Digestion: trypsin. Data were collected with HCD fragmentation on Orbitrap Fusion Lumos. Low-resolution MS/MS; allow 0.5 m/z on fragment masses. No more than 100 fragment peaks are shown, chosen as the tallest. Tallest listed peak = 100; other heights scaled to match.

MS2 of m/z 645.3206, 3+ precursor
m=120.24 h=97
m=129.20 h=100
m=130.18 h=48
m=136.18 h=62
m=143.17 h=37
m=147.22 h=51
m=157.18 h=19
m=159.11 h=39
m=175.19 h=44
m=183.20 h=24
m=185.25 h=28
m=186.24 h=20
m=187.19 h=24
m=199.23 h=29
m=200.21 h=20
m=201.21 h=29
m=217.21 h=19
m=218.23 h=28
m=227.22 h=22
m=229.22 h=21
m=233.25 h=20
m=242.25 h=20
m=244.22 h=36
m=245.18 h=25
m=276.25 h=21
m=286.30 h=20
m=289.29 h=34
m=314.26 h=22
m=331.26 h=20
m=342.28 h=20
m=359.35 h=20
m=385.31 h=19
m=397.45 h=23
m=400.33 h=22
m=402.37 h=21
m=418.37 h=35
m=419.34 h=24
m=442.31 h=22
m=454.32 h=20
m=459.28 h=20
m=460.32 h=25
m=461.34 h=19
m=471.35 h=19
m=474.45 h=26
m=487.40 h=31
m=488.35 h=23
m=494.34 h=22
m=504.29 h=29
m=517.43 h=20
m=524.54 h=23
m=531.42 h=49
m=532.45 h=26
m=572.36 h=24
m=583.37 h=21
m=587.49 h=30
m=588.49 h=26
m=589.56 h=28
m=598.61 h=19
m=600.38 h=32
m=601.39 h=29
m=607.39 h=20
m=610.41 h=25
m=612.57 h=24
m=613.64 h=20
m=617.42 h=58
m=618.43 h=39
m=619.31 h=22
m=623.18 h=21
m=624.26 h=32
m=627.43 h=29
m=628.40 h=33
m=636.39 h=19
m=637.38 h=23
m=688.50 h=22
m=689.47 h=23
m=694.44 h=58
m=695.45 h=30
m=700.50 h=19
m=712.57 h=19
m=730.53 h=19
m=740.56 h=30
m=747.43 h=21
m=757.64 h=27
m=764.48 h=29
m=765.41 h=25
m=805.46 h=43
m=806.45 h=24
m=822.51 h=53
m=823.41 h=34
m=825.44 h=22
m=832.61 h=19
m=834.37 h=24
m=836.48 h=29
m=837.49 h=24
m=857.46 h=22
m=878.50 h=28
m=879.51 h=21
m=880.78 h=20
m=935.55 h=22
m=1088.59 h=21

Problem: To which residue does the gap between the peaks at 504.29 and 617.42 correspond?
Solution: Difference 113.13, in line with leucine or isoleucine (L/I) (residue mass 113.08).

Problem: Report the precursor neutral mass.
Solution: 1932.940 Da, calculated as (m/z − 1.00728) × 3.

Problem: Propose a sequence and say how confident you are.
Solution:
1) KFNNLFNSM(+15.99)QYLEAAK	0.99

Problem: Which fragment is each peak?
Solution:
m/z 120.24: Imm-F
m/z 129.20: y1-H2O
m/z 136.18: Imm-Y
m/z 147.22: y1
m/z 201.21: y2-NH3
m/z 218.23: y2
m/z 276.25: b2
m/z 289.29: y3
m/z 400.33: y4-H2O
m/z 418.37: y4
m/z 504.29: b4
m/z 531.42: y5
m/z 600.38: b5-NH3
m/z 617.42: b5
m/z 694.44: y6
m/z 695.45: y6 iso1
m/z 747.43: b6-NH3
m/z 764.48: b6
m/z 822.51: y7
m/z 823.41: y7 iso1
m/z 878.50: b7

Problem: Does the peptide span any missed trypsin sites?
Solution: Yes, 1: after K1.

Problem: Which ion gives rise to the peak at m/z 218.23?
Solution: The peak at m/z 218.23 is the ion y2, which here means the last 2 residues (AK), charge 1+.

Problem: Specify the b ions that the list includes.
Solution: b2, b4, b5, b6 and b7.